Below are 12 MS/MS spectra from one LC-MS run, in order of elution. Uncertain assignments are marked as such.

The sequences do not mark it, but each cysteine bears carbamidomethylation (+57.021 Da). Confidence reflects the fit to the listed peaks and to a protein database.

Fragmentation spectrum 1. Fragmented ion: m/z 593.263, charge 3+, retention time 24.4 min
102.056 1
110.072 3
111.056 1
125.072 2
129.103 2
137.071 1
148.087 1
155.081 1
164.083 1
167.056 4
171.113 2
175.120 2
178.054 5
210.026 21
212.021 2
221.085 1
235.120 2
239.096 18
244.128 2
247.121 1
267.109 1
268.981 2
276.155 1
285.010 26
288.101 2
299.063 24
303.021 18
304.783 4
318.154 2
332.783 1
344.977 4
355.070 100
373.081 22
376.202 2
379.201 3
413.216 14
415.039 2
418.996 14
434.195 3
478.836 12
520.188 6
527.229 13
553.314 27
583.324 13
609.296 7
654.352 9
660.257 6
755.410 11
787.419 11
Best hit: M[Oxidation]M[Oxidation]GPAASDTETAAVHEK [fairly high]
Elemental formula: C71H116N20O29S2; Share of listed intensity explained: 18%; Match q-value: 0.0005
Annotation:
- y2, 276.155
- y3, 413.216
- y5, 583.324
- y6, 654.352
- y7, 755.410
- b5, 520.188
- y1-H2O, 129.103
- b3-CH4SO, 288.101
- b6-CH4SO, 527.229
- b7-H2O, 660.257
- immonium E, 102.056
- immonium H, 110.072

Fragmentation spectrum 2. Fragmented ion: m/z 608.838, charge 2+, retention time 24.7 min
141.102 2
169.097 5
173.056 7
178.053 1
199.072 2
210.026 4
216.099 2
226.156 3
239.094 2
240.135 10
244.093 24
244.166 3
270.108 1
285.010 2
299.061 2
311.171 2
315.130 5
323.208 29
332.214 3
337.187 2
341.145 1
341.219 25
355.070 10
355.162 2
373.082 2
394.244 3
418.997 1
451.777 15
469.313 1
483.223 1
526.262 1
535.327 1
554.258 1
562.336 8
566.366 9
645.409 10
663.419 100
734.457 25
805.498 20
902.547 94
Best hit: DGAAPAAPPKPPK [high]
Elemental formula: C55H89N15O16; Share of listed intensity explained: 90%; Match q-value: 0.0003
Annotation:
- y2, 244.166
- y3, 341.219
- y4, 469.313
- y5, 566.366
- y6, 663.419
- y6²⁺, 332.214
- y7, 734.457
- y8, 805.498
- y9, 902.547
- y9²⁺, 451.777
- b2, 173.056
- b3, 244.093
- b4, 315.130
- b6, 483.223
- b7, 554.258
- y2-H2O, 226.156
- y3-H2O, 323.208
- a3, 216.099
- a7, 526.262
- internal-AP-CO, 141.102
- internal-AP, 169.097
- internal-AAP, 240.135
- internal-AAPA, 311.171
- internal-PAAP, 337.187
- internal-APPK, 394.244
- internal-PAAPPK, 562.336

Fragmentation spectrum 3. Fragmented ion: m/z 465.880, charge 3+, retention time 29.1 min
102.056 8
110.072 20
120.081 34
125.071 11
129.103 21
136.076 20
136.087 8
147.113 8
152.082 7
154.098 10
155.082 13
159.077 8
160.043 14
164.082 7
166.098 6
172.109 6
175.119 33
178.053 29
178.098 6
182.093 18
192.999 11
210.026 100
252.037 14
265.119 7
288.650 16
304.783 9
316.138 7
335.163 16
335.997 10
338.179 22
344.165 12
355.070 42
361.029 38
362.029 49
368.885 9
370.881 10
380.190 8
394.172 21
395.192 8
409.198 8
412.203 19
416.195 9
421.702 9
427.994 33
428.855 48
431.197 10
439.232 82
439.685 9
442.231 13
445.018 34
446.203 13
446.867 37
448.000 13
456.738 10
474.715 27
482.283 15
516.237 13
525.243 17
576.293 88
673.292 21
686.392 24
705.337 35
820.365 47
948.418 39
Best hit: QAFTGADEHTYR [high]
Elemental formula: C60H86N18O21; Share of listed intensity explained: 44%; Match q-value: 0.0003
Annotation:
- y1, 175.119
- y2, 338.179
- y3, 439.232
- y4, 576.293
- y4²⁺, 288.650
- y5, 705.337
- y6, 820.365
- y7²⁺, 446.203
- y8, 948.418
- y8²⁺, 474.715
- y9²⁺, 525.243
- y5-H2O²⁺, 344.165
- y9-H2O²⁺, 516.237
- b2-H2O, 182.093
- b4-NH3, 431.197
- b7-H2O, 673.292
- a2, 172.109
- internal-TG, 159.077
- internal-TY, 265.119
- immonium E, 102.056
- immonium H, 110.072
- immonium F, 120.081
- immonium Y, 136.076

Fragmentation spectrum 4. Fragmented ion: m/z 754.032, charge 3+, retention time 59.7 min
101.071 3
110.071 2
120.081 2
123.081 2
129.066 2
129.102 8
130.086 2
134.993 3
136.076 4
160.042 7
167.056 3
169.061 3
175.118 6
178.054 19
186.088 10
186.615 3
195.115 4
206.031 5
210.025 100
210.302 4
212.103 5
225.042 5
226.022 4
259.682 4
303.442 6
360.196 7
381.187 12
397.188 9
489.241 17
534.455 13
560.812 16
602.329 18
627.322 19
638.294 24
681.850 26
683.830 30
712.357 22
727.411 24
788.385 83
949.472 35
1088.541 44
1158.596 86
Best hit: QGNPNM[Oxidation]IM[Oxidation]ALAGNKADLEGQR [fairly high]
Elemental formula: C91H154N30O33S2; Share of listed intensity explained: 37%; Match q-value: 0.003
Annotation:
- y1, 175.118
- y3, 360.196
- y4, 489.241
- y5, 602.329
- y7, 788.385
- y11, 1158.596
- b2, 186.088
- b4, 397.188
- y12-H2O²⁺, 627.322
- b2-NH3, 169.061
- a1, 101.071

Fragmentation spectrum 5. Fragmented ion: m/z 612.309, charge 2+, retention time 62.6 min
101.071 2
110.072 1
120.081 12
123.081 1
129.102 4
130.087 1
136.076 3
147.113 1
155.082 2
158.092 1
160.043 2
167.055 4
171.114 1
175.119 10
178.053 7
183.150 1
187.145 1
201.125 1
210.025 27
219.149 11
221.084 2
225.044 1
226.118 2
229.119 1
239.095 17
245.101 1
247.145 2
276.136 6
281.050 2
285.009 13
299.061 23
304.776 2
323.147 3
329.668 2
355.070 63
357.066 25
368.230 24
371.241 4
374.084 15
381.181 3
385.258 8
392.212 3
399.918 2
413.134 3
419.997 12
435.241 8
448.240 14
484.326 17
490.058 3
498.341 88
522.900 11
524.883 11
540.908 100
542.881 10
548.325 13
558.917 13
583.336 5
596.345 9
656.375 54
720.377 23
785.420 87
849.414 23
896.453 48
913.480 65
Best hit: VFQEGDIIM[Oxidation]R [fairly high]
Elemental formula: C53H86N14O17S; Share of listed intensity explained: 36%; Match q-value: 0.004
Annotation:
- y1, 175.119
- y3, 435.241
- y4, 548.325
- y6, 720.377
- y7, 849.414
- b2, 247.145
- y1-NH3, 158.092
- y3-CH4SO, 371.241
- y4-CH4SO, 484.326
- y6-CH4SO, 656.375
- y7-CH4SO, 785.420
- y8-CH4SO, 913.480
- a2, 219.149
- immonium Q, 101.071
- immonium F, 120.081

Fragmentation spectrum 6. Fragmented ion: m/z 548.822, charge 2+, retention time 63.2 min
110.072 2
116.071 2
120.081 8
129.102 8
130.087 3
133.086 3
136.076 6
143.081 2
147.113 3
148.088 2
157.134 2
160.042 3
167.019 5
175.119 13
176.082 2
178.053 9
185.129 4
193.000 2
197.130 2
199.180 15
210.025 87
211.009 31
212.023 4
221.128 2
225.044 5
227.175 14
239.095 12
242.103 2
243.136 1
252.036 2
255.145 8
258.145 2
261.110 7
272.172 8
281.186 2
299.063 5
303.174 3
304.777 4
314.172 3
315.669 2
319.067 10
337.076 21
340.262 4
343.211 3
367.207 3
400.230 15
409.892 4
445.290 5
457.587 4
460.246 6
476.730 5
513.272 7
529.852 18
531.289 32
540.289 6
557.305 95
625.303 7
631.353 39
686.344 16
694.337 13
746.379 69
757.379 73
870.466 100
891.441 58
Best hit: LLLAEPSTPR [high]
Elemental formula: C49H85N13O15; Share of listed intensity explained: 39%; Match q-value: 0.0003
Annotation:
- y1, 175.119
- y2, 272.172
- y4, 460.246
- y5, 557.305
- y6, 686.344
- y7, 757.379
- y8, 870.466
- b2, 227.175
- b3, 340.262
- y2-NH3, 255.145
- a2, 199.180
- internal-LAE, 314.172

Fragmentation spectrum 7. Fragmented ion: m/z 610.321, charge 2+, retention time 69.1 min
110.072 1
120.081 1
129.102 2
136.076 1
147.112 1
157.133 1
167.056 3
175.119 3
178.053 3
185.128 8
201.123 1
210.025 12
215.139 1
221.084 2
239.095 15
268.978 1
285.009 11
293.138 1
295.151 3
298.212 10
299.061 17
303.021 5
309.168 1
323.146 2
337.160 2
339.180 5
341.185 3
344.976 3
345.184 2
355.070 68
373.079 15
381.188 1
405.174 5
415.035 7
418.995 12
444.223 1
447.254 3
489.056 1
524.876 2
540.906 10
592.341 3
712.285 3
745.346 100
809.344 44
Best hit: LALLPTSDM[Oxidation]SR [high]
Elemental formula: C51H90N14O18S; Share of listed intensity explained: 44%; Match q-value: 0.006
Annotation:
- y1, 175.119
- y6, 712.285
- y7, 809.344
- y7²⁺, 405.174
- b2, 185.128
- b3, 298.212
- y7-CH4SO, 745.346
- a2, 157.133

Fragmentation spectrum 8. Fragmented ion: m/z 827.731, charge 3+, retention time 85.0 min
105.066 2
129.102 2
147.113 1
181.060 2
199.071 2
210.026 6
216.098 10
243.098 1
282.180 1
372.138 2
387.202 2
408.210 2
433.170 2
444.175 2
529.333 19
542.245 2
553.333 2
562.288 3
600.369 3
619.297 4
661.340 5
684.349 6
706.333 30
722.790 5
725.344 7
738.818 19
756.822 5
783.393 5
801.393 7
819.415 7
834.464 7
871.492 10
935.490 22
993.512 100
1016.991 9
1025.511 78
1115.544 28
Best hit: SQTDPPGYDASIAKDPIGM[Oxidation]LSSSK [fairly high]
Elemental formula: C105H169N27O40S; Share of listed intensity explained: 58%; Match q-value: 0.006
Annotation:
- y1, 147.113
- y4, 408.210
- y7, 725.344
- y9, 935.490
- y20²⁺, 1025.511
- b2, 216.098
- y1-H2O, 129.102
- y9-CH4SO, 871.492
- y20-CH4SO²⁺, 993.512
- y20-NH3²⁺, 1016.991
- b2-NH3, 199.071
- internal-PGYD, 433.170

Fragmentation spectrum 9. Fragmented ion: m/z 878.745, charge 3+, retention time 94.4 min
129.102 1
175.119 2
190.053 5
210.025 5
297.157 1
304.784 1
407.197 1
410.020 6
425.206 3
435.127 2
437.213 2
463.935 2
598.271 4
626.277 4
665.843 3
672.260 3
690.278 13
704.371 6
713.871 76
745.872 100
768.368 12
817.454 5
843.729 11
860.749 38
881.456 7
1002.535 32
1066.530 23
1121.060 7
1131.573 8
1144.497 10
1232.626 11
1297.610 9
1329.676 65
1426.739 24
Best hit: [Acetyl]-M[Oxidation]EDGKAPGAAGTPPTEGGAIGIM[Oxidation]FER [fairly high]
Elemental formula: C111H176N30O40S2; Share of listed intensity explained: 81%; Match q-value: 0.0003
Annotation:
- y1, 175.119
- y4, 598.271
- y6, 768.368
- y7, 881.456
- y10, 1066.530
- y14²⁺, 745.872
- b1, 190.053
- b6, 690.278
- b12, 1144.497
- y6-CH4SO, 704.371
- y7-CH4SO, 817.454
- y10-CH4SO, 1002.535
- y12-CH4SO, 1232.626
- y13-CH4SO, 1329.676
- y14-CH4SO, 1426.739
- y14-CH4SO²⁺, 713.871
- b6-CH4SO, 626.277
- b6-H2O, 672.260
- internal-APGA, 297.157
- internal-PPTE, 425.206

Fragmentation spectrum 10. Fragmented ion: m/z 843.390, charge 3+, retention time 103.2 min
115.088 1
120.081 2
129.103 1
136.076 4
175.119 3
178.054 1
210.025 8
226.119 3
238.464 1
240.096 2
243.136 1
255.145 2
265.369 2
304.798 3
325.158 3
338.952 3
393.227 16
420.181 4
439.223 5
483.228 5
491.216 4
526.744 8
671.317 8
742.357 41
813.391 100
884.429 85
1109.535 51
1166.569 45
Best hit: GDDHAARLESFYGPQAAAYDAFR [fairly high]
Elemental formula: C112H158N32O36; Share of listed intensity explained: 90%; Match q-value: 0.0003
Annotation:
- y1, 175.119
- y3, 393.227
- y5, 671.317
- y6, 742.357
- y7, 813.391
- y8, 884.429
- y10, 1109.535
- y11, 1166.569
- b9²⁺, 483.228
- b10²⁺, 526.744
- internal-PQ, 226.119
- internal-LE, 243.136
- immonium F, 120.081
- immonium Y, 136.076

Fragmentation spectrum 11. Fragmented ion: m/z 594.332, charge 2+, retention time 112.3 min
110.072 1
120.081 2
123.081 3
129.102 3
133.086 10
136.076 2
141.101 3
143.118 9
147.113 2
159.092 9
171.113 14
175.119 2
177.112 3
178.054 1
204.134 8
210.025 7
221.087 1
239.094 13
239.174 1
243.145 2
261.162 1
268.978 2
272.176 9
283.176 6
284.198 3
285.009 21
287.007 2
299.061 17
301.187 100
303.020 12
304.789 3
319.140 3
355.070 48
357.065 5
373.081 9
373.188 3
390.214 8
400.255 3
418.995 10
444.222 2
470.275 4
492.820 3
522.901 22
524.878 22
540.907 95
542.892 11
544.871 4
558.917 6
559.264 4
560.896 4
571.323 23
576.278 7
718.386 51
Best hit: AVLWFGGGVPGK [high]
Elemental formula: C58H86N14O13; Share of listed intensity explained: 39%; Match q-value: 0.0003
Annotation:
- y1, 147.113
- y2, 204.134
- y3, 301.187
- y4, 400.255
- y7, 571.323
- y8, 718.386
- b2, 171.113
- b3, 284.198
- b4, 470.275
- y1-H2O, 129.102
- y3-H2O, 283.176
- y9-NH3²⁺, 444.222
- a2, 143.118
- internal-FGGG, 319.140
- immonium F, 120.081
- immonium W, 159.092

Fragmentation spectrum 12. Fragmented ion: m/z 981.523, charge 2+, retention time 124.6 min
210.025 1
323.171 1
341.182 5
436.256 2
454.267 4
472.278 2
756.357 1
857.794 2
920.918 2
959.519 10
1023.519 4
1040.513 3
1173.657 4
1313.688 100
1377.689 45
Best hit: TGLSIIPQEPVM[Oxidation]FTGTVR [low]
Annotation:
- y9, 1023.519
- y12, 1377.689
- b5, 472.278
- y12-CH4SO, 1313.688
- b4-H2O, 341.182
- b5-H2O, 454.267

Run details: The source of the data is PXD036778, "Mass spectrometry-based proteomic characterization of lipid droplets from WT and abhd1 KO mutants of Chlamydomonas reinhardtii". The analysed material came from Chlamydomonas reinhardtii. Lipid droplets were isolated from nitrogen-starved Chlamydomonas reinhardtii wild type and two abhd1 insertional knockout mutants. Label-free proteomics compares the LD protein composition between the mutants and wild type, with three replicates each. Recorded for this sample: material: isolated lipid droplets; treatment: nitrogen starvation; genotype: abhd1-2 knockout. The protease used was trypsin. The mass spectrometer used for acquisition was Q Exactive HF.